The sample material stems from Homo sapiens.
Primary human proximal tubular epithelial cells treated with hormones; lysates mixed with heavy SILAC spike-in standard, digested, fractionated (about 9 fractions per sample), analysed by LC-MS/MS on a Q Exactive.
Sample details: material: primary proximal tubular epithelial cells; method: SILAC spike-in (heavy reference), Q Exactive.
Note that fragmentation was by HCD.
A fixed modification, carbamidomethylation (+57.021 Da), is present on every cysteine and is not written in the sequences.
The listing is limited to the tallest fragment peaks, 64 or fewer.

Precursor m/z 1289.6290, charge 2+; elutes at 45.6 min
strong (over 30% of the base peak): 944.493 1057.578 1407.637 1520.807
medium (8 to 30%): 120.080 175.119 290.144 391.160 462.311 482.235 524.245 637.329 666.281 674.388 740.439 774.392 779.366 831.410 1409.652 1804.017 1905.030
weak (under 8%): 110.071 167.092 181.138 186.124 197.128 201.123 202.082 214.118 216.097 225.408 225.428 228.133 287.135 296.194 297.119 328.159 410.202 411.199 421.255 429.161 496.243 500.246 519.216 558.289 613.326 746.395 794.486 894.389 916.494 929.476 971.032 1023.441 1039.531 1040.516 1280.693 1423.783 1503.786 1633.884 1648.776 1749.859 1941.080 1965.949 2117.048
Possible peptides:
  NVNTALNTTQIPSSIEDIFNDDR at M+1: highly likely, 90%
Modified residues: none
Protein: NEDD8-activating enzyme E1 regulatory subunit (NAE1, Q13564)
Protein's organism: Homo sapiens
Interpreted peaks:
F immonium	120.080
y1+	175.119
a2+	186.124
b2+	214.118
int NTA	287.135
y2+	290.144
b3+	328.159
b4-H2O+	411.199
b5-H2O+	482.235
b5+	500.246
y4+	519.216
b6+	613.326
y5+	666.281
y6+	779.366
y7+	894.389
b9+	929.476
y8+	1023.441
b10-H2O+	1039.531
b10-NH3+	1040.516
y12+	1407.637
y14+	1648.776
y15+	1749.859